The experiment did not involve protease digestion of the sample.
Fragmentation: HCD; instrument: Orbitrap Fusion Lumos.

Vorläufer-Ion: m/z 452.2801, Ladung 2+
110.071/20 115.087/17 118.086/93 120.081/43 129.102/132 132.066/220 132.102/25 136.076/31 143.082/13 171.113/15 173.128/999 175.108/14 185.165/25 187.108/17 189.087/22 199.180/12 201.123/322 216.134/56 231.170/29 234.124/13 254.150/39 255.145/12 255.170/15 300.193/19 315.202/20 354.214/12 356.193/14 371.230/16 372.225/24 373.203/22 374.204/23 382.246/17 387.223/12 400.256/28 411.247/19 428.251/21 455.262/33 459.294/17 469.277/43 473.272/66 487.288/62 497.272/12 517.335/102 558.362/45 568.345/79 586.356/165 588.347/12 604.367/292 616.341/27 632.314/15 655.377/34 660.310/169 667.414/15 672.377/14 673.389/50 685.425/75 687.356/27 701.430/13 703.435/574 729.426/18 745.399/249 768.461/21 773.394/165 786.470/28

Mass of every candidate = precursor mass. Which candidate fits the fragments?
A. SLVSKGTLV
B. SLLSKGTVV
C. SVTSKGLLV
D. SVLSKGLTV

A, sequence SLVSKGTLV. Looking at matched b and y ions, we get 10 for A, 5 for B, 5 for C and 8 for D.

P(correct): 0.99
Identified fragments:
173.128	a2
703.435	y7
201.123	b2
604.367	y6
586.356	y6-18
517.335	y5
118.086	y1
685.425	y7-18
216.134	internal SK
673.389	b7
655.377	b7-18
231.170	y2
400.256	internal KGTL
786.470	b8
372.225	internal VSKG
374.204	internal SKGT
768.461	b8-18
315.202	internal VSK
300.193	b3
187.108	internal VS
371.230	y4-18
387.223	b4